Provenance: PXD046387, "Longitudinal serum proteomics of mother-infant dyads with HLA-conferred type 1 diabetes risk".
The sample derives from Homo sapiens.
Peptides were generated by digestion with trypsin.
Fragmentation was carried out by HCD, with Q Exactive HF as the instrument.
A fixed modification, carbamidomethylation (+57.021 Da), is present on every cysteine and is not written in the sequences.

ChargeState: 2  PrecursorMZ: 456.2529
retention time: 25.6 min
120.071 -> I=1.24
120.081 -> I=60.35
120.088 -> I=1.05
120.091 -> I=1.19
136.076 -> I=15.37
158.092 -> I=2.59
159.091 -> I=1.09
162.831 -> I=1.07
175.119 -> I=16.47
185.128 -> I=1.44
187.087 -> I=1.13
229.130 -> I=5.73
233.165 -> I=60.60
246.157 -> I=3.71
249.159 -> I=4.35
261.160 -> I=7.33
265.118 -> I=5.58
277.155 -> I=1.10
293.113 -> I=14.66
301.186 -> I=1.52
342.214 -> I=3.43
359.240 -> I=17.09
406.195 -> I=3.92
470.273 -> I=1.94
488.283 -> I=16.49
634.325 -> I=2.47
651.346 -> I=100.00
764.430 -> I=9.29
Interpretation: FIYEIAR
How sure: 99%
PTMs: none | Chemical formula: C44H66N10O11 | Protein match: Alpha-fetoprotein (AFP, P02771) | Residues: 162-168 | Neutral mass: 910.491 Da
Peak annotations: 120.081 is imm. F, 136.076 is imm. Y, 158.092 is y1-NH3, 175.119 is y1, 185.128 is int(IA), 229.130 is y2-NH3, 233.165 is a2, 246.157 is y2, 249.159 is int(IY-CO), 261.160 is b2, 265.118 is int(YE-CO), 277.155 is int(IY), 293.113 is int(YE), 342.214 is y3-NH3, 359.240 is y3, 406.195 is int(IYE), 470.273 is y4-H2O, 488.283 is y4, 634.325 is y5-NH3, 651.346 is y5, 764.430 is y6